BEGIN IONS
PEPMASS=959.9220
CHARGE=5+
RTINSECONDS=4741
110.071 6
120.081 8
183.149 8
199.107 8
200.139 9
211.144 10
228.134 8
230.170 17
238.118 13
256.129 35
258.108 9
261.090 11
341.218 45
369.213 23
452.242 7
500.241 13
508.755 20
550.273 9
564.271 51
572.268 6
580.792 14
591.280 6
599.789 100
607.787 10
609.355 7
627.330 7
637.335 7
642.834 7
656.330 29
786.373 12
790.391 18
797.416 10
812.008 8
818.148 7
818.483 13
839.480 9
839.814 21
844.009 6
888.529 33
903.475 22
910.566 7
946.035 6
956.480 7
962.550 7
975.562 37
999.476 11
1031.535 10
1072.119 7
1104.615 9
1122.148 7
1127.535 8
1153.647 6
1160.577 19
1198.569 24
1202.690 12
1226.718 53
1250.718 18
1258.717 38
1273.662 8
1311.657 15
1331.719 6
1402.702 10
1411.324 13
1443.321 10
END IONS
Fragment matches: y10 2+ (844.01); y15 2+ (1153.65); y17 2+ (1258.72); y17 3+ (839.48); b3 (609.36); b5 (797.42); b7 (999.48); b7 2+ (500.24); b8 (1127.54); b8 2+ (564.27); b9 (1198.57); b9 2+ (599.79); b10 (1311.66); b10 2+ (656.33); b12 2+ (786.37); b15 2+ (956.48); y6-CH4SO (910.57); y10-CH4SO 2+ (812.01); y17-CH4SO 2+ (1226.72); b9-NH3 2+ (591.28); internal PTG-H2O (238.12); internal PTG (256.13); internal LNL (341.22); internal LPTG (369.21); imm H (110.07); tag ion (230.17); y17 3+ M+1 (839.81)
Candidate peptides:
#1 [+229.1629]-HLEGMSDQAIMELNLPTGIPIVYELDQNLK[+229.1629]PTK[+229.1629]PM[+15.9949]R | high, 90%
Mods: a TMT 6/10/11-plex tag on the N-terminus, a TMT 6/10/11-plex tag on K30, a TMT 6/10/11-plex tag on K33 and oxidation on M35 | Error: +0.1 ppm | Cleavages seen: 11 of 35 | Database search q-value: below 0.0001 | From protein: Phosphoglycerate mutase 2 (Pgam2, O70250) | Precursor neutral mass: 4794.574 Da

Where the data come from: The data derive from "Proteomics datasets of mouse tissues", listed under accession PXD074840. Sample from Mus musculus. Conditions of this sample: strain: C57BL/6N; sex: male and female mixed in TMT set. Digestion enzyme: trypsin. MS2 spectra: HCD, acquired on Orbitrap Exploris 240.